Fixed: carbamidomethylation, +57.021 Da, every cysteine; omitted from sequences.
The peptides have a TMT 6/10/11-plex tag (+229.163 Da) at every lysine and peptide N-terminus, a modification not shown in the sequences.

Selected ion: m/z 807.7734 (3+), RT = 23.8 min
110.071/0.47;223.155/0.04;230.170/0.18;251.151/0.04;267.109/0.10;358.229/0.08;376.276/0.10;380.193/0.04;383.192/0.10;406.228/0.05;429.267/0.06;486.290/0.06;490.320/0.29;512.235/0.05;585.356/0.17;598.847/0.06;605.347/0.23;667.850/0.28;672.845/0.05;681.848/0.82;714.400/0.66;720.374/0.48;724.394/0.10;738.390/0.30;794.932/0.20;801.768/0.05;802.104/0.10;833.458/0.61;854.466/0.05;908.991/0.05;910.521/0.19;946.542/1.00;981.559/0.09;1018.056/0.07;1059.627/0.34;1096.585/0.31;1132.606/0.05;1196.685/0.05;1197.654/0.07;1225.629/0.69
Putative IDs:
#1 QAGVEPVADEHILLDDNK - 0.99
Modifications: only the fixed ones
Precursor error: +1.3 ppm
Explained intensity: 93%
Backbone bonds with an ion: 16 of 17
Measured neutral mass: 2420.298 Da
Fragment matches:
m/z 110.071: immonium H
m/z 223.155: HI-CO internal
m/z 230.170: intact tag
m/z 251.151: HI internal
m/z 267.109: EH internal
m/z 358.229: b1+
m/z 376.276: y1+
m/z 380.193: EHI internal
m/z 383.192: GVEP internal
m/z 429.267: b2+
m/z 486.290: b3+
m/z 490.320: y2+
m/z 512.235: PVADE internal
m/z 585.356: b4+
m/z 598.847: y8++
m/z 605.347: y3+
m/z 672.845: b11-H2O++
m/z 681.848: b11++
m/z 714.400: b5+
m/z 720.374: y4+
m/z 738.390: b12++
m/z 794.932: b13++
m/z 801.768: parent-H2O+++
m/z 802.104: parent-NH3+++
m/z 833.458: y5+
m/z 854.466: y13++
m/z 908.991: b15++
m/z 910.521: b7+
m/z 946.542: y6+
m/z 981.559: b8+
m/z 1059.627: y7+
m/z 1096.585: b9+
m/z 1196.685: y8+
m/z 1225.629: b10+

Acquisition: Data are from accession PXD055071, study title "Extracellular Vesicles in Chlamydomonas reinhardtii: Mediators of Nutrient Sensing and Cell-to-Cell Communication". The sample was sourced from Chlamydomonas reinhardtii. Conditions of this sample: material: extracellular vesicles from culture medium. enzyme=trypsin. Which instrument and fragmentation? Orbitrap Fusion and HCD.